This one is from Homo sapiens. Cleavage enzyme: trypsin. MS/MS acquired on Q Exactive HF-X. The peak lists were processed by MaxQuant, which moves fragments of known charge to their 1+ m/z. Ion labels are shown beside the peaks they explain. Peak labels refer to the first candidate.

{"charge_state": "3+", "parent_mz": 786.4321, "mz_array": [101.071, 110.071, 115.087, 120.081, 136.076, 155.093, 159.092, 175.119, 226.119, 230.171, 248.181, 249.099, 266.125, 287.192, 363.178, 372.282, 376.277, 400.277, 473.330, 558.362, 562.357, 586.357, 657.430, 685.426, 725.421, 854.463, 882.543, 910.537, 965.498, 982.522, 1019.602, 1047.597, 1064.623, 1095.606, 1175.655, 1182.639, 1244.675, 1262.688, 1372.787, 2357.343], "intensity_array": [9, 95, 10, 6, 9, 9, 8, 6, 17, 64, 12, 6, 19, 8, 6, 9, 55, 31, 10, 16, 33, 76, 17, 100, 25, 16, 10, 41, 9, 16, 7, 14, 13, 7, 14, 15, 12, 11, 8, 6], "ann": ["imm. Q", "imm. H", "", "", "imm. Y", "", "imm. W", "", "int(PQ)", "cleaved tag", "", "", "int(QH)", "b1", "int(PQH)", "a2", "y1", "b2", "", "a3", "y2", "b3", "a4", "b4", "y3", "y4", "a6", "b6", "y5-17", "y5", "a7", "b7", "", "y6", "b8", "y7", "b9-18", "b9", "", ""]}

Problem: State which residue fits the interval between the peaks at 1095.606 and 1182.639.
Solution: The step is 87.033; serine (S) has residue mass 87.032 and matches it.

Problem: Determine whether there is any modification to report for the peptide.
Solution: Yes. Modification entry: a TMT 6/10/11-plex tag on the N-terminus and a TMT 6/10/11-plex tag on K15.

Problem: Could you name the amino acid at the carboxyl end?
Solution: Residue: lysine (K).

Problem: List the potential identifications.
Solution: (tmt)-GLWVPQHQSIQEYWK(tmt) - 99%

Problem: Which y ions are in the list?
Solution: y1, y2, y3, y4, y5, y6 and y7.

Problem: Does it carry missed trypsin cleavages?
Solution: No site was missed.

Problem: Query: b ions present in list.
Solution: b1, b2, b3, b4, b6, b7, b8 and b9.